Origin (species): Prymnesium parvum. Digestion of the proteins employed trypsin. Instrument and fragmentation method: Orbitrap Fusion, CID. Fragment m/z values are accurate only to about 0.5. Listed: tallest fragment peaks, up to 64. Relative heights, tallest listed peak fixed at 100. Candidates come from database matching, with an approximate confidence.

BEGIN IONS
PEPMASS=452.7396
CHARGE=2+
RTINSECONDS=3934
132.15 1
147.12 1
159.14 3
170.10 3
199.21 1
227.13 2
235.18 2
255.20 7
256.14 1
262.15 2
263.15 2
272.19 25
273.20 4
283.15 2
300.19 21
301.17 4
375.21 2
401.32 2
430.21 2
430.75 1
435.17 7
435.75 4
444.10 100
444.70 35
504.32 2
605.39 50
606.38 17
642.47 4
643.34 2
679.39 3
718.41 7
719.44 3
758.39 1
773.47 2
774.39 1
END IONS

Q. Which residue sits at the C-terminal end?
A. Lysine (K)

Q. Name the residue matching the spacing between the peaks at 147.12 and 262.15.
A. The match is aspartate (D): gap 115.03, residue mass 115.03.

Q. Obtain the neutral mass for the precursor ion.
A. The m/z less the proton mass (1.00728), all multiplied by 2, is 903.465 Da.

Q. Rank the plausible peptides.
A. WLTEIDK, probability 99%

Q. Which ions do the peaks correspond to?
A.
147.12	y1
262.15	y2
272.19	a2
283.15	b2-NH3
300.19	b2
375.21	y3
444.10	p-H2O++
444.70	p-NH3++
504.32	y4
605.39	y5
606.38	y5 M+1
718.41	y6
719.44	y6 M+1
758.39	b6